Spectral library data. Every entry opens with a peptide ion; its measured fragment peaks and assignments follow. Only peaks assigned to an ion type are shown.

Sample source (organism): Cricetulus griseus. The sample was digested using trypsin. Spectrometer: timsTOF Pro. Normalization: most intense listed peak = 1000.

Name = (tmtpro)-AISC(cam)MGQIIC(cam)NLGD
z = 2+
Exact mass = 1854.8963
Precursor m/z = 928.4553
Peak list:
101.071 83 <imm(Q)>
489.335 211 <b2>
576.365 129 <b3>
578.219 190 <y5>
736.401 489 <b4>
867.437 269 <b5>
919.942 304 <precursor-NH3 2+>
924.462 247 <b6>
1024.515 124 <a7>
1052.517 431 <b7>
1165.599 968 <b8>
1278.678 484 <b9>
1648.808 77 <b12-NH3>
1665.844 1000 <b12>
END
Confidence in the match: 99%

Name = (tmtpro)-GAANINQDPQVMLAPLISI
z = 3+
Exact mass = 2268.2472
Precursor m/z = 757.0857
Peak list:
201.122 118 <y2-H2O>
219.133 166 <y2>
324.230 57 <int PLI>
325.189 112 <int PQV>
433.274 252 <b2>
456.225 103 <int PQVM>
504.307 278 <b3>
542.356 118 <y5>
569.309 113 <int PQVML>
590.355 67 <a4>
618.350 1000 <b4>
640.344 230 <int PQVMLA>
703.438 136 <a5>
731.434 497 <b5>
845.476 321 <b6>
973.538 259 <b7>
1071.539 192 <b8-NH3>
1088.563 813 <b8>
1185.616 116 <b9>
1296.642 219 <b10-NH3>
1313.692 168 <b10>
1395.712 192 <b11-NH3>
1412.759 449 <b11>
1526.758 45 <b12-NH3>
END
Confidence in the match: 99%

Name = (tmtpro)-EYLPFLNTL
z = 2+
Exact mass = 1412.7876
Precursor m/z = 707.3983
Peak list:
120.082 99 <imm(F)>
136.073 155 <imm(Y)>
217.134 114 <int PF-CO>
245.129 24 <int PF>
329.183 22 <y3-H2O>
375.202 44 <int FLN>
406.262 22 <a1>
434.257 145 <b1>
443.251 14 <y4-NH3>
472.254 24 <int PFLN>
569.323 81 <a2>
597.317 477 <b2>
682.406 145 <a3>
687.368 11 <y6-NH3>
692.389 21 <b3-H2O>
710.402 1000 <b3>
807.454 78 <b4>
926.529 96 <a5>
954.526 303 <b5>
1067.609 37 <b6>
END
Confidence in the match: 99%